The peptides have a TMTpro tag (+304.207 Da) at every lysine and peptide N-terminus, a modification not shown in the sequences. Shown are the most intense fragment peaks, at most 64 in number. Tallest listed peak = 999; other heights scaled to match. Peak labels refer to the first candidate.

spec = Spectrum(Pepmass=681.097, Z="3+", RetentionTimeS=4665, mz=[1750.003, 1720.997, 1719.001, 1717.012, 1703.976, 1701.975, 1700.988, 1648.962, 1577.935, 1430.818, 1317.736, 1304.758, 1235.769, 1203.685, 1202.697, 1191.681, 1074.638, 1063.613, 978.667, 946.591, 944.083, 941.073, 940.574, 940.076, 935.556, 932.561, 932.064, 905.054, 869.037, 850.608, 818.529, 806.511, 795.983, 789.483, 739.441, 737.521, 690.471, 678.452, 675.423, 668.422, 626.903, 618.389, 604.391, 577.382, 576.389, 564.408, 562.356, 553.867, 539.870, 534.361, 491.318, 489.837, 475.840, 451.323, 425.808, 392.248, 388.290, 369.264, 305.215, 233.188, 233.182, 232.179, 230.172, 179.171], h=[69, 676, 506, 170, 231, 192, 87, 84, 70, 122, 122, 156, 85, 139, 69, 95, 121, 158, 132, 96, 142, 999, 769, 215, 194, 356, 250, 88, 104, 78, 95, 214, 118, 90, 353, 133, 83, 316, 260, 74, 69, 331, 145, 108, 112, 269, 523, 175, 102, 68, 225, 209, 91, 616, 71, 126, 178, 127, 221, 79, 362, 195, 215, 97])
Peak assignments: 451.323 (y1 +K); 564.408 (y2 +L); 678.452 (y3 +N); 806.511 (y4 +Q); 935.556 (y5 +E); 1063.613 (y6 +Q); 1191.681 (y7 +Q); 1304.758 (y8 +L); 737.521 (b1 +K); 369.264 (b1(2+)); 850.608 (b2 +L); 425.808 (b2(2+)); 978.667 (b3 +Q); 489.837 (b3(2+)); 553.867 (b4(2+) +Q); 1235.769 (b5 +E); 618.389 (b5(2+)); 739.441 (b7(2+) +QN); 795.983 (b8(2+) +L); 789.483 (y4-NH3); 675.423 (precursor-NH3(3+)); 305.215 (intact tag)
ID: KLQQEQNLK
Est. probability: 0.99
Alternative assignments: n/a
Modifications: only the fixed ones; Molecular formula: C72[13C]21H160N18[15N]6O25; Share of listed intensity explained: 34%; Bonds covered: 8 of 8; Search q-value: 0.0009; Protein match: Coiled-coil domain-containing protein 177 (Ccdc177, Q3UHB8); Precursor neutral mass: 2040.269 Da; Residues whose order the peaks leave open: none

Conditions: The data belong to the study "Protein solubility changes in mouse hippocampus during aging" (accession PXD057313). The sample originates from Mus musculus. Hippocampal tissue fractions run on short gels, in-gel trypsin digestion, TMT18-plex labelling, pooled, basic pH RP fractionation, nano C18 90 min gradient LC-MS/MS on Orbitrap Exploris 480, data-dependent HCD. Experimental condition: run type: fraction series; material: hippocampus; fraction: 12. Digestion protease: trypsin. For these measurements the instrument was Orbitrap Exploris 480 and fragmentation was done by HCD.